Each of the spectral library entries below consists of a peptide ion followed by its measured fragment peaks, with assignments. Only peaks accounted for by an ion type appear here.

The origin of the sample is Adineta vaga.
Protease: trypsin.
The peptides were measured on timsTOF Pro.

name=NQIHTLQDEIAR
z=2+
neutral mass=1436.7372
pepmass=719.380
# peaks
- (226.082 | 12) (b2-NH3)
- (356.196 | 22) (b3)
- (359.240 | 12) (y3)
- (488.287 | 27) (y4)
- (493.251 | 38) (b4)
- (532.782 | 13) (y9-H2O(2+))
- (533.282 | 16) (y9-H2O(2+)+i)
- (541.784 | 30) (y9(2+))
- (594.305 | 15) (b5)
- (598.320 | 17) (y10(2+))
- (603.315 | 15) (y5)
- (653.834 | 15) (y11-NH3(2+))
- (710.370 | 41) (p-H2O(2+))
- (710.864 | 100) (p-NH3(2+))
- (731.369 | 24) (y6)
- (844.450 | 11) (y7)
- (945.502 | 80) (y8)
- (1082.568 | 28) (y9)
- (1083.565 | 34) (y9+i)
- (1195.643 | 12) (y10)
Conf.: 99%

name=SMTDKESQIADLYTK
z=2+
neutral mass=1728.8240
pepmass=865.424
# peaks
- (378.204 | 37) (internal-LYT)
- (417.142 | 20) (b4-H2O)
- (435.149 | 34) (b4)
- (524.309 | 86) (y4)
- (603.769 | 50) (b11(2+))
- (639.340 | 20) (y5)
- (692.283 | 24) (b6)
- (705.852 | 35) (y12(2+))
- (710.372 | 24) (y6)
- (756.380 | 100) (y13(2+))
- (779.315 | 29) (b7)
- (823.452 | 27) (y7)
- (856.407 | 35) (p-H2O(2+))
- (1038.544 | 51) (y9)
- (1167.592 | 69) (y10)
Conf.: 99%

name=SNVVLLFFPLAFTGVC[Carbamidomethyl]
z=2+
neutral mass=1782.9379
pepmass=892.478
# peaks
- (278.116 | 25) (y2)
- (301.149 | 42) (b3)
- (400.222 | 18) (b4)
- (436.186 | 13) (y4)
- (485.307 | 14) (a5)
- (513.303 | 49) (b5)
- (583.252 | 33) (y5)
- (598.394 | 14) (a6)
- (609.368 | 42) (b6-NH3)
- (626.388 | 55) (b6)
- (654.287 | 13) (y6)
- (756.427 | 29) (b7-NH3)
- (767.375 | 14) (y7)
- (773.455 | 41) (b7)
- (846.430 | 17) (y8-H2O)
- (864.423 | 100) (y8)
- (920.527 | 50) (b8)
- (1011.497 | 32) (y9)
- (1158.562 | 17) (y10)
- (1384.720 | 14) (y12)
Conf.: 99%